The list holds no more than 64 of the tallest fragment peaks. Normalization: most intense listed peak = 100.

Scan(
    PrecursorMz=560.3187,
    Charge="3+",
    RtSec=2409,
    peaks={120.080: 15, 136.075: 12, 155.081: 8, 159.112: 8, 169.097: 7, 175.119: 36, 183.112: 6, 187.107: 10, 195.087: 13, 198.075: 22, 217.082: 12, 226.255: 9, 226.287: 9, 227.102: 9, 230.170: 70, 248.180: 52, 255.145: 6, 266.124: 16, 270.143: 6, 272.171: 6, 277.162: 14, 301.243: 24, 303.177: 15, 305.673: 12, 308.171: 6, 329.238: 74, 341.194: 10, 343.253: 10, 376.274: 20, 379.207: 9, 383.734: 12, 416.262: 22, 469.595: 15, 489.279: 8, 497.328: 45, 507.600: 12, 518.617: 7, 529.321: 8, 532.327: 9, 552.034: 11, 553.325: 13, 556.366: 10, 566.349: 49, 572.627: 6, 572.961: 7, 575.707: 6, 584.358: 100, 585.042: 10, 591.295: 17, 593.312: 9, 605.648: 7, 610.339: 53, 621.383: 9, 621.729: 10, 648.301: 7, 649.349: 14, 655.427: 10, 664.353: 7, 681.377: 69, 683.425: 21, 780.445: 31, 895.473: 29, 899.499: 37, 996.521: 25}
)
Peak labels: 159.112 is SV-CO internal | 169.097 is PA internal | 175.119 is y1 | 187.107 is SV internal | 195.087 is GH internal | 217.082 is TD internal | 230.170 is whole tag | 266.124 is AGH internal | 277.162 is y4++ | 301.243 is a1 | 303.177 is y2 | 305.673 is y5++ | 308.171 is GHL internal | 329.238 is b1 | 341.194 is y6++ | 379.207 is HLQ internal | 416.262 is y3 | 497.328 is b3 | 553.325 is y4 | 556.366 is a4 | 566.349 is b4-H2O | 584.358 is b4 | 593.312 is y5-NH3 | 610.339 is y5 | 664.353 is y6-NH3 | 681.377 is y6 | 683.425 is b5 | 780.445 is y7 | 895.473 is y8 | 899.499 is b7 | 996.521 is y9
What it could be:
1. [TMT6plex]-VPASVTDVAGHLQR - near certain, 99%
Chemical formula: C70[13C]4H124N21[15N]O22
Calculated monoisotopic mass: 1677.9365 Da
Mass error: -1.3 ppm
Bonds covered: 12 of 13
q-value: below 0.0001
Protein match: Volume-regulated anion channel subunit LRRC8E (LRRC8E, Q6NSJ5)
Protein's organism: Homo sapiens
Measured neutral mass: 1677.934 Da
Order taken from the database: P2-A3

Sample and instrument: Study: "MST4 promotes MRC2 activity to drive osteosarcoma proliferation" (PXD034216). Source organism: Homo sapiens. The sample: strain: SaOS-2; material: osteosarcoma cells; tmt mix: MST4 overexpression and empty vector control, three replicates each. Digestion was done with trypsin. Note that the data were acquired on Orbitrap Fusion with HCD fragmentation.